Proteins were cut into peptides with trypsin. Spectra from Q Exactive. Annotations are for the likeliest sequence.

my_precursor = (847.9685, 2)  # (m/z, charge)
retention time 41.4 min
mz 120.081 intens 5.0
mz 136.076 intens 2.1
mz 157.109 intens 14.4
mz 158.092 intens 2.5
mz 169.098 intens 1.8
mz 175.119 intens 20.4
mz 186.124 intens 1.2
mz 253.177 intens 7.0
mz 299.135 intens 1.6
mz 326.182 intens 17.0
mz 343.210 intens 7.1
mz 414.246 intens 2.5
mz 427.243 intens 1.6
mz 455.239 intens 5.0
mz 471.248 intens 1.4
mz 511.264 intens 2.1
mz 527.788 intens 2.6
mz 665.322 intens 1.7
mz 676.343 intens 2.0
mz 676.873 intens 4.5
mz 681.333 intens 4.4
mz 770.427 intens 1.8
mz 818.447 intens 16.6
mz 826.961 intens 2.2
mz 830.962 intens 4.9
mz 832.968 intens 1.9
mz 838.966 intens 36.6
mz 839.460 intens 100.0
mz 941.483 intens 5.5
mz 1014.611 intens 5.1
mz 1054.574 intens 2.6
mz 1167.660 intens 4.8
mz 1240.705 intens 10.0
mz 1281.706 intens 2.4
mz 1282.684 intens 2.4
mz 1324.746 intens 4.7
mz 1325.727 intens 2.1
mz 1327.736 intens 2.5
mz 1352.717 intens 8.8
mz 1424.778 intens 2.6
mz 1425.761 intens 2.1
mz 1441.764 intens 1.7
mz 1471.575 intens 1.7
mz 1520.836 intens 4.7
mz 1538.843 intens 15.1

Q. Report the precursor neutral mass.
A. Evaluating 2 × (m/z − 1.00728) gives 1693.922 Da.

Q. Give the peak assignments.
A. 175.119 -> y1 | 343.210 -> y3 | 414.246 -> y4 | 1014.611 -> y9 | 1240.705 -> y11 | 1327.736 -> y12 | 1441.764 -> y13 | 1538.843 -> y14 | 455.239 -> b4 | 681.333 -> b6 | 941.483 -> b8 | 471.248 -> b8²⁺ | 1054.574 -> b9 | 527.788 -> b9²⁺ | 1167.660 -> b10 | 1281.706 -> b11 | 1352.717 -> b12 | 676.873 -> b12²⁺ | 1520.836 -> b14 | 157.109 -> y1-H2O | 158.092 -> y1-NH3 | 326.182 -> y3-NH3 | 511.264 -> y5-NH3 | 1424.778 -> y13-NH3 | 427.243 -> a4 | 1324.746 -> a12 | 838.966 -> precursor-H2O²⁺ | 839.460 -> precursor-NH3²⁺ | 169.098 -> AP internal | 299.135 -> PNS internal | 120.081 -> Imm-F

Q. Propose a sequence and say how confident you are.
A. RPNSPELFLLNAPAR - 99%